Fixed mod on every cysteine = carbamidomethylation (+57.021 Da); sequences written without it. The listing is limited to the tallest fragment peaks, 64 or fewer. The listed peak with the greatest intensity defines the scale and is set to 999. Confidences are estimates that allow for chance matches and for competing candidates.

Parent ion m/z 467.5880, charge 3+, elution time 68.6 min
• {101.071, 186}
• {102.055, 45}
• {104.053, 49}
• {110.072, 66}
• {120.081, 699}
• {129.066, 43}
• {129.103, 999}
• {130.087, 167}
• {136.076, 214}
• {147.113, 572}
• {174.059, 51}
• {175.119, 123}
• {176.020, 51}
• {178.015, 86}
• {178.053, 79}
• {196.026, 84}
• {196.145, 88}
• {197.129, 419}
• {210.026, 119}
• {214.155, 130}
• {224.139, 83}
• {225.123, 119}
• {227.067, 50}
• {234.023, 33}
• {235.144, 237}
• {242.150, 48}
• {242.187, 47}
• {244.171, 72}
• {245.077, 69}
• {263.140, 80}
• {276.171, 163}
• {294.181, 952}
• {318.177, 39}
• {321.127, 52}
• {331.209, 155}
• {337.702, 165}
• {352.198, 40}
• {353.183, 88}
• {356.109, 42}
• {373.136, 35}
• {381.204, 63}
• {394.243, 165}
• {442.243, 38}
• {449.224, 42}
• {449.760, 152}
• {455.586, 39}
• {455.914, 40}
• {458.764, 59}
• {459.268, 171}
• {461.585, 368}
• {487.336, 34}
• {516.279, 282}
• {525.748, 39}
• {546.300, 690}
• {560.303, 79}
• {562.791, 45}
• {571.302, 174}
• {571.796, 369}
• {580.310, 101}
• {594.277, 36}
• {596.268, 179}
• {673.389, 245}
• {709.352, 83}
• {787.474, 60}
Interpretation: QLQDELKSQGVR
ID confidence: 99%
PTMs: none
Calculated monoisotopic mass: 1399.7419 Da
Share of listed intensity explained: 40%
Residues the ladder does not order: Q1-L2, G10-V11
Ions assigned: a1 at 101.07, immonium E at 102.06, y1 at 175.12, a2 at 214.16, b2-H2O at 224.14, b2-NH3 at 225.12, b2 at 242.15, y3 at 331.21, y6^2+ at 337.70, b3-H2O at 352.20, b3-NH3 at 353.18, int(QDE) at 373.14, y7^2+ at 394.24, y4-NH3 at 442.24, y8-H2O^2+ at 449.76, y8^2+ at 458.76, y4 at 459.27, prec-H2O^3+ at 461.59, y9^2+ at 516.28, y5 at 546.30, y10-H2O^2+ at 571.30, y10-NH3^2+ at 571.80, y10^2+ at 580.31, b5-H2O at 596.27, b6-H2O at 709.35, y7 at 787.47

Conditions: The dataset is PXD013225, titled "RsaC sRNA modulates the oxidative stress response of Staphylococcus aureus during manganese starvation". Sample origin: Staphylococcus aureus. Sample details: material: cytoplasmic proteins; method: label-free nanoLC-MS/MS. For digestion, trypsin was used.